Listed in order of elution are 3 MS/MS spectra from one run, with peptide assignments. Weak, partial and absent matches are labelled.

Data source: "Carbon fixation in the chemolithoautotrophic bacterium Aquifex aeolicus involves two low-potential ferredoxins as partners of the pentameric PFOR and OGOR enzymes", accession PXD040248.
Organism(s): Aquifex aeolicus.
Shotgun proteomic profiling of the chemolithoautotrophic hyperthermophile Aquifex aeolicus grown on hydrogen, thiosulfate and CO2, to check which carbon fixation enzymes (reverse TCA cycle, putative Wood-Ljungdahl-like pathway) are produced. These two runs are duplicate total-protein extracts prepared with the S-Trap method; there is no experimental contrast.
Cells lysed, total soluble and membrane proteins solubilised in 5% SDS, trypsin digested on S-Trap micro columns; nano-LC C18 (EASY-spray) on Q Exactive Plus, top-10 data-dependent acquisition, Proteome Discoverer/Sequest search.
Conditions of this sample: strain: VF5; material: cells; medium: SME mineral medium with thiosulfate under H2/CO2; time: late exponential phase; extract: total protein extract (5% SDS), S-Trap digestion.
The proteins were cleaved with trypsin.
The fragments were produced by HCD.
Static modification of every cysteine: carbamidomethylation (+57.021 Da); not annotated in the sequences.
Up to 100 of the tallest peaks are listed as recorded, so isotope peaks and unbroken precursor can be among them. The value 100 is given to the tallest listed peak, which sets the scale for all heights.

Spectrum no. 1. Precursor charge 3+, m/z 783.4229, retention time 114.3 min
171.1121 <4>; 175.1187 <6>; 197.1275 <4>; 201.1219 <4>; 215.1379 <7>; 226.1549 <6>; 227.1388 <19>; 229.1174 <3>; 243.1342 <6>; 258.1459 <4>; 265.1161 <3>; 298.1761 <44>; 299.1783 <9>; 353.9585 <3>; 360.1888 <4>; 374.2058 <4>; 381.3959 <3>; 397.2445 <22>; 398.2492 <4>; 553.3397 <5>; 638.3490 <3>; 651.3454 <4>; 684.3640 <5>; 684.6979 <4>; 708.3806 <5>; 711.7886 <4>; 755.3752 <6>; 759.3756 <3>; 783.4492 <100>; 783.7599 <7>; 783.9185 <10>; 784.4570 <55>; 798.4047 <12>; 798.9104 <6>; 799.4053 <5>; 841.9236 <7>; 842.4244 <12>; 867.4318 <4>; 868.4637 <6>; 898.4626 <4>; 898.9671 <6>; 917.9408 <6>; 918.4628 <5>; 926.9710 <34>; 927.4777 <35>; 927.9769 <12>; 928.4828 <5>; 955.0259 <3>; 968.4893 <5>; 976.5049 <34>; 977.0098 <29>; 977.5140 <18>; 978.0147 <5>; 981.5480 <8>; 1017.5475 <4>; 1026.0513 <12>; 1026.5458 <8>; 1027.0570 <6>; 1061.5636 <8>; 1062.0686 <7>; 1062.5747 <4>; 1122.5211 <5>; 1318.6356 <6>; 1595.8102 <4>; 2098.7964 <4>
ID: (fo)-VVAVVGISPKPERPSYYTTEK
Conf.: 35%
Assignments: internal VA at 171.1121, internal IS at 201.1219, internal PK at 226.1549, b2 at 227.1388, y2-H2O at 258.1459, internal YT at 265.1161, b3 at 298.1761, b3 isotope at 299.1783, b4 at 397.2445, b4 isotope at 398.2492, b6 at 553.3397, y18(3+) at 684.3640, y18(3+) isotope at 684.6979, y13(2+) at 798.4047, y13(2+) isotope at 798.9104, y13(2+) 2nd isotope at 799.4053, y14(2+) at 841.9236, y14(2+) isotope at 842.4244, y15(2+) at 898.4626, y15(2+) isotope at 898.9671, y16-NH3(2+) at 918.4628, y16(2+) at 926.9710, y16(2+) isotope at 927.4777, y16(2+) 2nd isotope at 927.9769, y16(2+) 3rd isotope at 928.4828, y17(2+) at 976.5049, y17(2+) isotope at 977.0098, y17(2+) 2nd isotope at 977.5140, y17(2+) 3rd isotope at 978.0147, y18(2+) at 1026.0513, y18(2+) isotope at 1026.5458, y19(2+) at 1061.5636, y19(2+) isotope at 1062.0686, y19(2+) 2nd isotope at 1062.5747, y13 at 1595.8102

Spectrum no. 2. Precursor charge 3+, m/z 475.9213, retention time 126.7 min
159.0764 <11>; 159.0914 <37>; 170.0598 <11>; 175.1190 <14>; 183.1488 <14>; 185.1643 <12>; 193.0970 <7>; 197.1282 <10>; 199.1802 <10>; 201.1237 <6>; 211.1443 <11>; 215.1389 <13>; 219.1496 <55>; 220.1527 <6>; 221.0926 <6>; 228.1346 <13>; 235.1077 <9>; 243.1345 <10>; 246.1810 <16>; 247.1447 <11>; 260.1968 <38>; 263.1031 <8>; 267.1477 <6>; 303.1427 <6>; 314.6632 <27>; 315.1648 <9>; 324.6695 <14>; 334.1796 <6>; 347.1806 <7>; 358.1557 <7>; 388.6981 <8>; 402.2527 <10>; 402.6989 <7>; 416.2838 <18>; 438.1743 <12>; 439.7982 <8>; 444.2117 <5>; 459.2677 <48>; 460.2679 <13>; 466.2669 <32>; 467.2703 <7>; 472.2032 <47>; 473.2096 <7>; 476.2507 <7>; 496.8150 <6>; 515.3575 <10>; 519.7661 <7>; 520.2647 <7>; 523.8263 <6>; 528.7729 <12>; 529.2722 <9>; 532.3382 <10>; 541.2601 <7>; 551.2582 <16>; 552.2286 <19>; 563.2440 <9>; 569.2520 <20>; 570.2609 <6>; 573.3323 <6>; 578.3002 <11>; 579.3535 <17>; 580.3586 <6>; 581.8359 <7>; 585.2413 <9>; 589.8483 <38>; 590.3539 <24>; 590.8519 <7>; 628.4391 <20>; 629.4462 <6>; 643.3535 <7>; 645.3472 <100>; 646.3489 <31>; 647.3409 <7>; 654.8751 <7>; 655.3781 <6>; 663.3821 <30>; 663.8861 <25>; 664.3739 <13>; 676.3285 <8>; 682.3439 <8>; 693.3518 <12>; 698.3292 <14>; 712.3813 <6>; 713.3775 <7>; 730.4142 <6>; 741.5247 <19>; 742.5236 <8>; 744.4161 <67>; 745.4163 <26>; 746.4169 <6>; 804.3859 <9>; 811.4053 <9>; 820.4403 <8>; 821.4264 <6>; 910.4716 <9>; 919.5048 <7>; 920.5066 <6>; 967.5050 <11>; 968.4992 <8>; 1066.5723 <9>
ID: LEDNPLVWGNIR
Conf.: 99%
Mods: none; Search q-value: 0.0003
Assignments: imm(W) at 159.0914, y1 at 175.1190, a2 at 215.1389, b2 at 243.1345, y5-NH3(2+) at 314.6632, y5-NH3(2+) isotope at 315.1648, b3 at 358.1557, a4 at 444.2117, y4 at 459.2677, y4 isotope at 460.2679, b4 at 472.2032, b4 isotope at 473.2096, a5 at 541.2601, b5-NH3 at 552.2286, b5 at 569.2520, y5 at 645.3472, y5 isotope at 646.3489, b6 at 682.3439, p(2+) at 713.3775, y6 at 744.4161, y6 isotope at 745.4163, y6 2nd isotope at 746.4169

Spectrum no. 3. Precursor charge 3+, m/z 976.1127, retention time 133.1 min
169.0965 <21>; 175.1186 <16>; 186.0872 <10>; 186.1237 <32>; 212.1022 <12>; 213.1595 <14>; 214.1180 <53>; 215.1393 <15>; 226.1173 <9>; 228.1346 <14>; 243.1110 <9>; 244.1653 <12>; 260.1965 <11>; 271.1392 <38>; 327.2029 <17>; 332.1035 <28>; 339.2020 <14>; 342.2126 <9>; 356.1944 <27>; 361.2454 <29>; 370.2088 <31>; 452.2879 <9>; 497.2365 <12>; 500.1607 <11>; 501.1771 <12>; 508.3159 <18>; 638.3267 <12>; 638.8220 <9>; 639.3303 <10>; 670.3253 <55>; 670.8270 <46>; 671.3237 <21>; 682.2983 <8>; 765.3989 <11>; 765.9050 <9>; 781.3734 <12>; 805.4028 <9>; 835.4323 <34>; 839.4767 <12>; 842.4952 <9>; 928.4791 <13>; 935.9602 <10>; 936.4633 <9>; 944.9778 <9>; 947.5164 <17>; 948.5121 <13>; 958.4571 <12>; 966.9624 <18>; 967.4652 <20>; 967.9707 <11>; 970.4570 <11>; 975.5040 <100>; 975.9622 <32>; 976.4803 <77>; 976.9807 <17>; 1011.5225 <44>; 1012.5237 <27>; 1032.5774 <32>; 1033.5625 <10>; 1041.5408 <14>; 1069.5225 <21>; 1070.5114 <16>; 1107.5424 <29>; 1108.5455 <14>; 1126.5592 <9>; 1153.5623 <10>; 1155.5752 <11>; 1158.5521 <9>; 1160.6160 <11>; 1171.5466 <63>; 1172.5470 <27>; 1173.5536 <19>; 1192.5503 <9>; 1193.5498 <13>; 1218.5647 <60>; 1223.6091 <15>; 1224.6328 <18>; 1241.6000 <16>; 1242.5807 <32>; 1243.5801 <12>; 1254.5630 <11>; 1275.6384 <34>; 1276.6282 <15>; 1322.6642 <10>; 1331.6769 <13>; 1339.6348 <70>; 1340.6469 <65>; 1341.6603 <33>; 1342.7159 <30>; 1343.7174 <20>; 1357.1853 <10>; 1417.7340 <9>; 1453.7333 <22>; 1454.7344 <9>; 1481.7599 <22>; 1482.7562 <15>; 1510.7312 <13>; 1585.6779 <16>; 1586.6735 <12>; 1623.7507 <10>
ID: NVGVLEDAN(deam)GVGQCGNPACGDAM(ox)LFTIK isolated at M+2
Conf.: 90%
Mods: deamidation on N9 and oxidation on M23
Assignments: a2 at 186.1237, b2 at 214.1180, y2 at 260.1965, b3 at 271.1392, internal CGN at 332.1035, a4 at 342.2126, y3 at 361.2454, b4 at 370.2088, internal PACGD at 501.1771, y4 at 508.3159, y12-CH4SO(2+) at 638.3267, y12(2+) at 670.3253, y12(2+) isotope at 670.8270, y12(2+) 2nd isotope at 671.3237, b8-NH3 at 781.3734, y7 at 839.4767, y9-CH4SO at 947.5164, y9-CH4SO isotope at 948.5121, b10 at 970.4570, y9 at 1011.5225, y9 isotope at 1012.5237, b11 at 1069.5225, b12 at 1126.5592, y10-H2O at 1153.5623, y10 at 1171.5466, y10 isotope at 1172.5470, y10 2nd isotope at 1173.5536, y11 at 1242.5807, y11 isotope at 1243.5801, y12-CH4SO at 1275.6384, y12 at 1339.6348, y12 isotope at 1340.6469, y12 2nd isotope at 1341.6603, y14 at 1510.7312, b16 at 1585.6779, b16 isotope at 1586.6735